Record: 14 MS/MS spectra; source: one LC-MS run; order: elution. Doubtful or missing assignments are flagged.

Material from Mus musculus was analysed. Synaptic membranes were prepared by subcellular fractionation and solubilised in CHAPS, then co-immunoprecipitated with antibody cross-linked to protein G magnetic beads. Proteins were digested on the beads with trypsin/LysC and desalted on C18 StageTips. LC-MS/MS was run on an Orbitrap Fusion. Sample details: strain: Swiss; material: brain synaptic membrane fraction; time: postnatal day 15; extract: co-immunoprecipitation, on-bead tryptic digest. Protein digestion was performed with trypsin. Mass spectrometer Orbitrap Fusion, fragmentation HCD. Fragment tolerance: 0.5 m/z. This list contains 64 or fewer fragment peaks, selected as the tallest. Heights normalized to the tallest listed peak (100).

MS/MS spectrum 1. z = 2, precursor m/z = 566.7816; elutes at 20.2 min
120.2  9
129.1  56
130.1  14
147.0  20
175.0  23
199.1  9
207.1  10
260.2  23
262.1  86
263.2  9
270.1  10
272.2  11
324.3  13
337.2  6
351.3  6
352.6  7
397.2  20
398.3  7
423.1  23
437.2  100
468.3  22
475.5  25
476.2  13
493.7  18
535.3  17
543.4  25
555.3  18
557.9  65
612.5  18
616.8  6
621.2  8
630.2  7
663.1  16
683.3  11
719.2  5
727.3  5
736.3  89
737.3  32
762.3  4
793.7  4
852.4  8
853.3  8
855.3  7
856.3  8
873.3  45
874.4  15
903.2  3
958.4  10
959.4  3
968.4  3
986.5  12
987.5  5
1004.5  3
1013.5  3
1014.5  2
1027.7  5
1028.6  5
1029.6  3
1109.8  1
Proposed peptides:
- RDAFMDHLK: 85%
- something unlisted: 15%
Peak identities: Imm-F = 120.2, a1 = 129.1, y1 = 147.0, y2 = 260.2, b2 = 272.2, y3 = 397.2, y3 isotope = 398.3, b7²⁺ = 437.2, b8²⁺ = 493.7, prec-H2O²⁺ = 557.9, b5 = 621.2, b6-NH3 = 719.2, b6 = 736.3, b6 isotope = 737.3, b7-H2O = 855.3, b7-NH3 = 856.3, b7 = 873.3, b7 isotope = 874.4, y8-H2O or a8 = 958.4, b8-H2O = 968.4, b8 = 986.5, b8 isotope = 987.5

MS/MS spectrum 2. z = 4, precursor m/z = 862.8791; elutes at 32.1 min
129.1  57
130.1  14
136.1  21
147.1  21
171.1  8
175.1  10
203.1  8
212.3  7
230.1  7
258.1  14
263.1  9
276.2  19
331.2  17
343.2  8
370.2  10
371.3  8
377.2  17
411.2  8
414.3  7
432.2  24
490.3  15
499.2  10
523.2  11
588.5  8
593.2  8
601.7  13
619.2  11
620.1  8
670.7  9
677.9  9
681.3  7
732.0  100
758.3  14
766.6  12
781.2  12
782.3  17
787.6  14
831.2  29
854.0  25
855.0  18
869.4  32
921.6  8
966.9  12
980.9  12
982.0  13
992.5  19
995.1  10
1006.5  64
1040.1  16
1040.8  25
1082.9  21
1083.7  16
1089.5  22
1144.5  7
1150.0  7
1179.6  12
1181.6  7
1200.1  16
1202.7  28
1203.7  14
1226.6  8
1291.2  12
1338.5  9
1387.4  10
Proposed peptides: not identified

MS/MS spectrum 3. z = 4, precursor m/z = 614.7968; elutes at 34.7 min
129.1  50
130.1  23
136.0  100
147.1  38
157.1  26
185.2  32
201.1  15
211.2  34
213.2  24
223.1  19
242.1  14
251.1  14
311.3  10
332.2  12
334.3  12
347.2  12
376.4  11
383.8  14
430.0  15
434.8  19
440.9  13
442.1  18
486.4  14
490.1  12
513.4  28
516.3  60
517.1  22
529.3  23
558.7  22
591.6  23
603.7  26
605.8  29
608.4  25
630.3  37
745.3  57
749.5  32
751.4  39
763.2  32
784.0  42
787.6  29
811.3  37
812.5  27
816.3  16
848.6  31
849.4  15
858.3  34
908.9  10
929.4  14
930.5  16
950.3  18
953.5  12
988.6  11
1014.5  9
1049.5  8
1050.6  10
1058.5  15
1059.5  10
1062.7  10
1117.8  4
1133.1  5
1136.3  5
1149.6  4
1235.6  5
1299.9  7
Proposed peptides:
- YSVLQQHAEADGVEALDSTSHAK: 90%
Peak identities: y1-H2O = 129.1, Imm-Y = 136.0, y1 = 147.1, y2-NH3 = 201.1, a2 = 223.1, b2 = 251.1, b3-H2O = 332.2, y8²⁺ = 430.0, y4 = 442.1, y6 = 630.3, y7 = 745.3, y8 = 858.3, y9 = 929.4, y19-H2O²⁺ = 988.6, y10 = 1058.5, y10 isotope = 1059.5

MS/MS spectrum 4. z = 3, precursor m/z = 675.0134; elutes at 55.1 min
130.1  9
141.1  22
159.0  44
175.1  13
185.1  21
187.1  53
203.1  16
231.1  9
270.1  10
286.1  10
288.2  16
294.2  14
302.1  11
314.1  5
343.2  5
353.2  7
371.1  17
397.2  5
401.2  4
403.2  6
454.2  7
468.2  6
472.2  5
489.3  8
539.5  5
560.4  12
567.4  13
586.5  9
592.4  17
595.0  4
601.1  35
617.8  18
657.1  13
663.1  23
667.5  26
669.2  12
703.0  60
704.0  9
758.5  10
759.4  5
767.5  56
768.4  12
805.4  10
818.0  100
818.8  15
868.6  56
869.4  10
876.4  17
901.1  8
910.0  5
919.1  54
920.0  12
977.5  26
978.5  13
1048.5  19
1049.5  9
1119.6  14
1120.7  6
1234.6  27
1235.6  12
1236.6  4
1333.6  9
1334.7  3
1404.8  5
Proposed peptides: unidentified

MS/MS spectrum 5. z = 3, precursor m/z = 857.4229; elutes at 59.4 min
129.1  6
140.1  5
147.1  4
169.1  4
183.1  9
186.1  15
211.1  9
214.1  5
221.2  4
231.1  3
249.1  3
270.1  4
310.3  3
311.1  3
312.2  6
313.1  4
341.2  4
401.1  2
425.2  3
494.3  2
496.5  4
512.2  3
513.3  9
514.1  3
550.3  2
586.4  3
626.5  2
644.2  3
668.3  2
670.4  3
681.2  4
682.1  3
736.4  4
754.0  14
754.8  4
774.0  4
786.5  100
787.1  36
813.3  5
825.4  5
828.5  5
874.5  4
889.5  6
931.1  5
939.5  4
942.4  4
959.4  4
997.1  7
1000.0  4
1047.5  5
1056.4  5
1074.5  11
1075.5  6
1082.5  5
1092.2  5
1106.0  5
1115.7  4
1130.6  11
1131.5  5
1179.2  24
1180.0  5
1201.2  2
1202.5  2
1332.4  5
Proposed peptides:
- NVPPGLDEYNPFSDSRTPPPGSVK: 90%
Peak identities: y1-H2O = 129.1, y1 = 147.1, a2 = 186.1, b2 = 214.1, b3 = 311.1, y10²⁺ = 513.3, y14²⁺ = 736.4, y21³⁺ = 754.0, y22³⁺ = 786.5, y17²⁺ = 939.5, y18²⁺ = 997.1, y21²⁺ = 1130.6, y22²⁺ = 1179.2

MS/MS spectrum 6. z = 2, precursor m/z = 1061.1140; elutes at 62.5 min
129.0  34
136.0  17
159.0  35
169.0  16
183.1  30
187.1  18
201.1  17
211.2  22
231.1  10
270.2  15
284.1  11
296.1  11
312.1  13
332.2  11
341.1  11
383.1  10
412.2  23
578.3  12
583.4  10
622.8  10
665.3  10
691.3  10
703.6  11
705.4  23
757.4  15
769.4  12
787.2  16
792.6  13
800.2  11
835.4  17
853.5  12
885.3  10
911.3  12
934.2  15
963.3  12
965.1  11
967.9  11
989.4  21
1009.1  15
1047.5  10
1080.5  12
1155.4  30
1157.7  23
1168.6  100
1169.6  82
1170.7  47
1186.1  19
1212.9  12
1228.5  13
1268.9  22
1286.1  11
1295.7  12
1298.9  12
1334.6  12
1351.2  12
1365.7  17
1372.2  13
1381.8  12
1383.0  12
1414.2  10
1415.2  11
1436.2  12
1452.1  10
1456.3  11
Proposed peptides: unknown

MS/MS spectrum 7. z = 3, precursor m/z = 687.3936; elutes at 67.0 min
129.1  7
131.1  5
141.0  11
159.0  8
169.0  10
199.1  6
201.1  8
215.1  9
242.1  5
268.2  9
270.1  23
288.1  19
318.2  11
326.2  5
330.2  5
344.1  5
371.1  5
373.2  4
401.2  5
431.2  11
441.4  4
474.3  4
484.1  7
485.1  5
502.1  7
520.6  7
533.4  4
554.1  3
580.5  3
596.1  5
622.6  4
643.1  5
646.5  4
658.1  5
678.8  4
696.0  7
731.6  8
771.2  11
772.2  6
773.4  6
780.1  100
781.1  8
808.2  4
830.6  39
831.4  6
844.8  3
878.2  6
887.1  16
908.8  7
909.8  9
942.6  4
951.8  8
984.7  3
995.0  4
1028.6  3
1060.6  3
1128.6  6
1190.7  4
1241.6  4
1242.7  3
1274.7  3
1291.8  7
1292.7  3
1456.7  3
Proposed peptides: no reliable match

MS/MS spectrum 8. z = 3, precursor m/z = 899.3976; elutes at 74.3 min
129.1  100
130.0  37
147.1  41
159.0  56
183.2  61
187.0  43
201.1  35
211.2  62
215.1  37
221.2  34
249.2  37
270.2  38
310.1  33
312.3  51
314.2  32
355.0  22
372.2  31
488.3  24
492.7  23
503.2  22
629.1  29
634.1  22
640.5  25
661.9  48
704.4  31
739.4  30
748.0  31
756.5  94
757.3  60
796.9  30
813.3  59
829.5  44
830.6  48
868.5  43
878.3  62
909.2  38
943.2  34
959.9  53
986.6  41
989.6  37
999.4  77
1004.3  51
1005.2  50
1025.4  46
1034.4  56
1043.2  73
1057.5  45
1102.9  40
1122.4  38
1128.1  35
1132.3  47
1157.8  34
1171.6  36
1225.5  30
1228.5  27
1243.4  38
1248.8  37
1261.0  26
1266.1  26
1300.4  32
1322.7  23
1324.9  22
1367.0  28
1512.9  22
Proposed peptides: not identified

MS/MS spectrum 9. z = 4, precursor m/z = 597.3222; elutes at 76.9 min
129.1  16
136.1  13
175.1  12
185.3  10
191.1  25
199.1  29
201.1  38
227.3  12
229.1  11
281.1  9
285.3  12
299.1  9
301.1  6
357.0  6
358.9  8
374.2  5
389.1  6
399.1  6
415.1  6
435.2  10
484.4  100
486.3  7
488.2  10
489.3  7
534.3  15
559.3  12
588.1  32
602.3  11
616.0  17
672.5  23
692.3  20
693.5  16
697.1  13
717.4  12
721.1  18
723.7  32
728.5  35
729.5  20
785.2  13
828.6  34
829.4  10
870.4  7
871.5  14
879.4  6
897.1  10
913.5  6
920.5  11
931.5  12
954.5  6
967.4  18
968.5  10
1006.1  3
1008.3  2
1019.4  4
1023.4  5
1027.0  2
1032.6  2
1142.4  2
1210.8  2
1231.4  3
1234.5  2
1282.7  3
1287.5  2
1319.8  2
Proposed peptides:
- AFLDFHSLPYQVVEVNPVRR: 95%
Peak identities: Imm-Y = 136.1, y1 = 175.1, a2 = 191.1, b2-H2O = 201.1, y7²⁺ = 435.2, y9²⁺ = 534.3, y18³⁺ = 723.7, y12²⁺ = 728.5, y13²⁺ = 785.2, y14²⁺ = 828.6, y15²⁺ = 897.1, b8-H2O = 913.5, b8 = 931.5

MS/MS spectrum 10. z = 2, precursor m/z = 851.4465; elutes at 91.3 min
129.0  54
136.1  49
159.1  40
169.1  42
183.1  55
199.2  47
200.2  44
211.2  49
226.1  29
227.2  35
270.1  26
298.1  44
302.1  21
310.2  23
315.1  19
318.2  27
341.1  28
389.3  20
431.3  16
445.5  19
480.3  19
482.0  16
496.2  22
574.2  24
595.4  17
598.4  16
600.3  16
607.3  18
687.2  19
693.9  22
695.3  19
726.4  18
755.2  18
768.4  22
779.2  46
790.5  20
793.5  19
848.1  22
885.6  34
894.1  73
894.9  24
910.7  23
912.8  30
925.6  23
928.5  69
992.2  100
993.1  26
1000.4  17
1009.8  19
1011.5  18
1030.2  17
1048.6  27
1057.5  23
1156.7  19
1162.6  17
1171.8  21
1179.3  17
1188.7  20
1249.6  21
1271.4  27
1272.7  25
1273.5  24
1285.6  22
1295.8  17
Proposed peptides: unknown

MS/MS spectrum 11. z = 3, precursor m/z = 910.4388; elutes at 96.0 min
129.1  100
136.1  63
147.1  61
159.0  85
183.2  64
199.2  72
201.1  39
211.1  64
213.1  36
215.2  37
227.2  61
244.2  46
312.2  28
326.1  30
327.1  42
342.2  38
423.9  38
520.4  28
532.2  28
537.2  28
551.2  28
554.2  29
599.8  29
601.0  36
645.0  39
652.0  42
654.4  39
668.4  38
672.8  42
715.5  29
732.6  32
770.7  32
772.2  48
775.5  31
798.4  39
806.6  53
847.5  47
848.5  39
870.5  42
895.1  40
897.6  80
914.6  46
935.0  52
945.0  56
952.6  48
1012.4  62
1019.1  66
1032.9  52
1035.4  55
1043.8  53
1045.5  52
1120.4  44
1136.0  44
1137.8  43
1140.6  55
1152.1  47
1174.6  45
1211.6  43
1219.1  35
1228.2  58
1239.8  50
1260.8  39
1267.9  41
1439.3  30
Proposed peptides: no confident match

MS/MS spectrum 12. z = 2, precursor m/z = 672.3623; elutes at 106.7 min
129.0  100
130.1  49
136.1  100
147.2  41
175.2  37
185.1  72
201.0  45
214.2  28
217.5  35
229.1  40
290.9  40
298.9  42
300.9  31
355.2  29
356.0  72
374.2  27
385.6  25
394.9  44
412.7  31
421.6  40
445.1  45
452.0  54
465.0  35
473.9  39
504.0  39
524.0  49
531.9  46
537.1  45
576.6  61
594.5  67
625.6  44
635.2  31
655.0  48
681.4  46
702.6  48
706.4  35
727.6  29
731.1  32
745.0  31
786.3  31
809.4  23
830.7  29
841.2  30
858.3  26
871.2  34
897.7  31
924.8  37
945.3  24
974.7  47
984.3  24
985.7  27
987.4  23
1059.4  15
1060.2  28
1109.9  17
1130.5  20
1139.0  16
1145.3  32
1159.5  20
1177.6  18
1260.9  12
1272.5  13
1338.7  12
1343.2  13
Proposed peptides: not identified

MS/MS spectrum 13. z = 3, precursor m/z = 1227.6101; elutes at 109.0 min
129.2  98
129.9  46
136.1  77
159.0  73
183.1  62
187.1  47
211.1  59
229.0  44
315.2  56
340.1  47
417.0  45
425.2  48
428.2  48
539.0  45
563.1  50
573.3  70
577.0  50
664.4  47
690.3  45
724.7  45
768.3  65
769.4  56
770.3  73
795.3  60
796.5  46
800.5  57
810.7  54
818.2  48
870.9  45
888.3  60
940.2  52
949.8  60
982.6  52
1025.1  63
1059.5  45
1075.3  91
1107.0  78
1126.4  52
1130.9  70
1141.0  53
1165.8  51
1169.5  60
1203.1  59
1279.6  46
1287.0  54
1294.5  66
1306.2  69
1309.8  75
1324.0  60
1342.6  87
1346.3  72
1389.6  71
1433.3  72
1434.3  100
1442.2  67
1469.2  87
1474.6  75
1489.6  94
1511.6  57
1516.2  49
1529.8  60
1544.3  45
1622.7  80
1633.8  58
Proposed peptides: no peptide assigned

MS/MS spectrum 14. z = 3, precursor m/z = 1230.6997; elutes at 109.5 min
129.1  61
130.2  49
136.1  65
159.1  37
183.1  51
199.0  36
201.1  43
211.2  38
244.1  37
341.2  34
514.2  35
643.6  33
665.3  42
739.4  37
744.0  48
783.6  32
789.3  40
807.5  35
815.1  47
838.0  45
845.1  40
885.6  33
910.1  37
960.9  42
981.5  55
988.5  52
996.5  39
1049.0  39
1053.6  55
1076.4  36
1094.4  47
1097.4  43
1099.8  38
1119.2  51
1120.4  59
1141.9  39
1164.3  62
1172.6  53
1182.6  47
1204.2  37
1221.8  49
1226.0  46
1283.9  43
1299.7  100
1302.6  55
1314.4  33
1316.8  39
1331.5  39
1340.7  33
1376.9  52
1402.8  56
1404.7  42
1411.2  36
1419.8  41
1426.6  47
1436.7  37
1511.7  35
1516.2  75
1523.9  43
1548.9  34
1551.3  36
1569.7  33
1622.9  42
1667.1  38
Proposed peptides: not identified